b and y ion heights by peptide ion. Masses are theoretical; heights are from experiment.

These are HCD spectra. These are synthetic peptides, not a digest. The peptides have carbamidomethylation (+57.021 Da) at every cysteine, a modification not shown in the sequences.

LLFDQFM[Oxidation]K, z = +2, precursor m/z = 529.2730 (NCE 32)
147.113 5 y1
227.175 42 b2
294.148 15 y2
416.189 8 y6^2
441.217 14 y3
472.731 2 y7^2
569.275 15 y4
684.302 30 y5
831.371 100 y6
944.455 19 y7

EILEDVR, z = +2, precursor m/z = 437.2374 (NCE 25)
175.119 9 y1
243.134 30 b2
274.187 58 y2
316.174 40 y5^2
372.716 3 y6^2
389.214 52 y3
518.257 79 y4
631.341 100 y5

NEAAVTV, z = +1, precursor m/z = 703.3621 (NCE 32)
219.134 13 y2
244.093 75 b2
315.130 100 b3
318.202 2 y3
386.167 95 b4
485.235 12 b5
586.283 5 b6

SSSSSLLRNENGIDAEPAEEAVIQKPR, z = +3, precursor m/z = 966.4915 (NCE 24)
175.119 2 y1
272.172 14 y2
370.742 2 y6^2
400.267 9 y3
406.261 3 y7^2
470.782 3 y8^2
528.325 10 y4
535.304 3 y9^2
549.251 2 b6
616.797 8 b12^2
619.349 100 y11^2
641.409 16 y5
662.336 2 b7
673.339 6 b13^2
683.870 8 y12^2
719.388 12 y13^2
730.852 14 b14^2
740.478 10 y6
766.371 14 b15^2
776.902 6 y14^2
811.515 14 y7
818.437 4 b8
830.892 21 b16^2
833.444 1 y15^2
861.955 5 y16^2
879.419 2 b17^2
914.937 2 b18^2
918.976 4 y17^2
932.480 2 b9
940.557 13 y8
979.458 4 b19^2
983.497 2 y18^2
1043.980 3 b20^2
1061.522 6 b10
1069.600 11 y9
1079.498 8 b21^2
1118.569 2 y20^2
1140.637 6 y10
1175.111 2 y21^2
1175.565 5 b11
1185.575 3 b23^2
1232.587 4 b12
1237.690 70 y11
1249.604 3 b24^2
1275.170 2 y23^2
1313.651 2 b25^2
1345.671 11 b13
1366.733 5 y12
1437.770 3 y13
1460.698 6 b14
1531.735 5 b15
1552.797 4 y14
1660.777 36 b16
1828.867 1 b18

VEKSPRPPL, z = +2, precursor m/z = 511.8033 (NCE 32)
229.118 16 b2
229.155 2 y2
290.184 2 y5^2
326.207 11 y3
357.213 5 b3
397.748 34 y7^2
444.245 13 b4
462.269 12 y8^2
482.309 4 y4
579.361 77 y5
666.393 100 y6
697.399 3 b6
794.488 68 y7
923.531 13 y8

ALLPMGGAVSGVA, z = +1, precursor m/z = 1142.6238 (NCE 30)
185.128 12 b2
298.213 9 b3
395.265 10 b4
583.327 6 b6
617.325 6 y8
640.349 15 b7
711.386 52 b8
810.454 21 b9
845.419 100 y10
897.486 7 b10
954.508 10 b11
958.503 16 y11

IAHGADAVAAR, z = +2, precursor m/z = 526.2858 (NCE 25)
185.128 1 b2
322.187 14 b3
379.209 2 b4
434.225 100 y9^2
450.246 2 b5
469.744 18 y10^2
487.299 4 y5
565.273 2 b6
602.326 4 y6
673.363 4 y7
730.384 23 y8
867.443 3 y9

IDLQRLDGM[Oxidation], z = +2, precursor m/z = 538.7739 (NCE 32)
166.053 43 y1
223.075 31 y2
229.118 63 b2
338.102 6 y3
342.202 6 b3
424.718 12 y7^2
451.186 5 y4
607.287 33 y5
626.362 34 b5
735.345 52 y6
739.446 11 b6
848.429 76 y7
854.473 31 b7
911.495 17 b8
963.456 100 y8

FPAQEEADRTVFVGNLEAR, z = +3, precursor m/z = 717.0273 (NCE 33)
175.119 8 y1
245.128 16 b2
246.156 23 y2
316.166 6 b3
375.199 2 y3
444.224 4 b4
488.283 2 y4
573.267 4 b5
602.326 4 y5
622.799 5 b11^2
631.354 20 y11^2
659.347 25 y6
688.868 4 y12^2
696.333 2 b12^2
724.386 15 y13^2
758.416 12 y7
788.908 25 y14^2
831.400 2 b15^2
853.429 42 y15^2
905.484 17 y8
917.458 46 y16^2
952.977 100 y17^2
1001.503 26 y18^2
1004.552 3 y9
1105.600 4 y10
1244.591 2 b11

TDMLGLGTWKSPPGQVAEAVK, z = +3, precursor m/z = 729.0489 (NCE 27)
147.113 11 y1
217.082 30 b2
317.218 5 y3
348.122 34 b3
449.753 4 y9^2
461.206 6 b4
498.280 53 y10^2
517.298 3 y5
518.228 8 b5
541.796 2 y11^2
595.797 2 b11^2
605.843 7 y12^2
616.366 5 y6
631.312 6 b6
644.324 2 b12^2
688.333 2 b7
698.883 7 y13^2
749.407 7 y14^2
777.917 39 y15^2
801.446 4 y8
834.459 14 y16^2
862.970 100 y17^2
870.443 3 b17^2
898.499 30 y9
919.512 37 y18^2
985.032 33 y19^2
995.552 44 y10
1020.017 2 b20^2
1042.546 8 y20^2
1082.584 25 y11
1103.555 2 b10
1190.587 13 b11
1210.679 3 y12

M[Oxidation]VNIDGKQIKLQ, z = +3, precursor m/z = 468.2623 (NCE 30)
147.076 100 y1
247.111 26 b2
260.160 44 y2
315.203 4 y5^2
361.154 14 b3
379.250 11 y6^2
388.255 49 y3
407.761 81 y7^2
465.274 42 y8^2
474.238 4 b4
501.340 55 y4
521.816 23 y9^2
572.313 5 b10^2
578.838 73 y10^2
628.372 24 y11^2
628.855 18 b11^2
629.398 53 y5
814.515 10 y7
929.541 19 y8

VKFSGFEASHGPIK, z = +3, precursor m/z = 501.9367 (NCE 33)
147.113 65 y1
228.171 40 b2
260.197 7 y2
276.169 17 y5^2
319.685 21 y6^2
355.203 13 y7^2
357.250 20 y3
375.239 24 b3
414.271 90 y4
419.725 10 y8^2
493.259 25 y9^2
521.769 52 y10^2
551.330 45 y5
565.285 92 y11^2
574.280 8 b11^2
622.807 2 b12^2
638.362 59 y6
638.820 89 y12^2
666.361 11 b6
702.867 41 y13^2
709.399 100 y7
795.404 9 b7
838.442 78 y8
985.510 24 y9
1042.532 55 y10
1129.564 37 y11
1276.632 3 y12